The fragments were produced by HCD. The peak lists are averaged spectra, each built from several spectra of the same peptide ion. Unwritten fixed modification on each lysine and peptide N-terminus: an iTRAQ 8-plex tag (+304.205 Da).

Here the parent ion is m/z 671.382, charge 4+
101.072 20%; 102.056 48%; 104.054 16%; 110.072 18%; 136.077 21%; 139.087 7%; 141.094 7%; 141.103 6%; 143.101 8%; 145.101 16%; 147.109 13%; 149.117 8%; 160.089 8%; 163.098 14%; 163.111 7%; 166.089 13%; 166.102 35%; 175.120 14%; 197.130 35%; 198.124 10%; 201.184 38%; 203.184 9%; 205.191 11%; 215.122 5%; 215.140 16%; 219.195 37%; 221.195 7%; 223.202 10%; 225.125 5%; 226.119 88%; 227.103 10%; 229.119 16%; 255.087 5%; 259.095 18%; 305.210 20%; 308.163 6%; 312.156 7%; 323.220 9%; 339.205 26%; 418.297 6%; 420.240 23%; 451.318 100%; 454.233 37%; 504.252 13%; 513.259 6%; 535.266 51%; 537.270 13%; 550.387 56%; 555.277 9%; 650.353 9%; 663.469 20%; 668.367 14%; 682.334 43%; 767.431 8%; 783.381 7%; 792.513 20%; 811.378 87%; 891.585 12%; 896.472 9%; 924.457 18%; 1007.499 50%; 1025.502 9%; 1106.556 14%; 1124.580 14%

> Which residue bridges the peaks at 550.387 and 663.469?
The difference is 113.082, which corresponds to leucine or isoleucine (L/I), residue mass 113.084.

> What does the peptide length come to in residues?
18 residues.

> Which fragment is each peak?
451.318 = y1 +K | 550.387 = y2 +V | 663.469 = y3 +I | 792.513 = y4 +E | 891.585 = y5 +V | 420.240 = b1 +D | 535.266 = b2 +D | 682.334 = b3 +F | 811.378 = b4 +E | 924.457 = b5 +I | 1025.502 = b6 +T | 1124.580 = b7 +V | 1007.499 = b6-18 | 1106.556 = b7-18 | 783.381 = a4 | 896.472 = a5 | 339.205 = int(PQI) | 454.233 = int(PQID) | 555.277 = int(PQIDT) | 668.367 = int(PQIDTL) | 101.072 = imm Q | 102.056 = imm E | 305.210 = whole tag

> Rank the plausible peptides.
1. DDFEITVPQIDTLVEIVK [0.99]

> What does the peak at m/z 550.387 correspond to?
The peak at m/z 550.387 is y2: the last 2 residues (VK), charge 1+.

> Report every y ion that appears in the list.
y1, y2, y3, y4 and y5.

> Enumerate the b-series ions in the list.
b1, b2, b3, b4, b5, b6 and b7.